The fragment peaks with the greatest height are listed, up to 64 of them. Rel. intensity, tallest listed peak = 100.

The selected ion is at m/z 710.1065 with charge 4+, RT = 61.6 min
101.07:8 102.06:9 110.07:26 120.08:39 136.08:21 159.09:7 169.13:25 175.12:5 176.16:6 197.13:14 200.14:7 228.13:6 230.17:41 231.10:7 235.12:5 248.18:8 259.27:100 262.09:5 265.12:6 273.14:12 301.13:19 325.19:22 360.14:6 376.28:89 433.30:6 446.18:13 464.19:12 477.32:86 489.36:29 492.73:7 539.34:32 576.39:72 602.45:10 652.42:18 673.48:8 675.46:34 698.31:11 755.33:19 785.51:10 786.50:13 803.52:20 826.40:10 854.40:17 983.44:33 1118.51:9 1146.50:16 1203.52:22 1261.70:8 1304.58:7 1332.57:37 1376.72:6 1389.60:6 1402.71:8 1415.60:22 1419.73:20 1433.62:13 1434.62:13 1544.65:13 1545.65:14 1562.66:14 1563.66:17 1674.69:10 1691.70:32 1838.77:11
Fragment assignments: 101.07 = imm(Q), 102.06 = imm(E), 110.07 = imm(H), 120.08 = imm(F), 136.08 = imm(Y), 169.13 = PV-CO internal, 197.13 = PV internal, 200.14 = VQ-CO internal, 228.13 = VQ internal, 230.17 = cleaved tag, 231.10 = ET internal, 235.12 = PH internal, 273.14 = a2, 301.13 = b2, 325.19 = PVQ internal, 360.14 = ETE internal, 376.28 = y1, 446.18 = b3-H2O, 464.19 = b3, 477.32 = y2, 576.39 = y3, 675.46 = y4, 698.31 = b5, 755.33 = b6, 785.51 = y5-H2O, 786.50 = y5-NH3, 803.52 = y5, 826.40 = a7, 854.40 = b7, 983.44 = b8, 1118.51 = a9, 1146.50 = b9, 1203.52 = b10, 1304.58 = a11, 1332.57 = b11, 1415.60 = b12-H2O, 1433.62 = b12, 1434.62 = b12 isotope, 1544.65 = b13-H2O, 1545.65 = b13-H2O isotope, 1562.66 = b13, 1563.66 = b13 isotope, 1691.70 = b14, 1838.77 = b15
Putative peptide: HYYPHGVEYGETEEFPVQVVTK[TMT6plex]
Assignment confidence: 0.99
Mods: a TMT 6/10/11-plex tag on K22 | Theoretical neutral mass: 2836.3911 Da | Precursor mass error: +2.0 ppm | Bonds covered: 18 of 21 | Source protein: Uncharacterized protein YlbA (ylbA, O34743) | Protein positions: 82-103 | Neutral mass: 2836.397 Da | Order not shown by the fragments: H1-Y2, P4-H5, P16-V17

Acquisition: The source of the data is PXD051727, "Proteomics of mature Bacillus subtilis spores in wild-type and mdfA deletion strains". The sample derives from Bacillus subtilis PY79. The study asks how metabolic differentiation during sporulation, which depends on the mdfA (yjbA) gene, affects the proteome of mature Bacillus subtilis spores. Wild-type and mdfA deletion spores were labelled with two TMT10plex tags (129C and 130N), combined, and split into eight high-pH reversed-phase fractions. Experimental condition: strain: PY79; material: mature spores; extract: high pH reversed-phase peptide fraction; fraction: 2. enzyme=trypsin. Spectra from Orbitrap Fusion.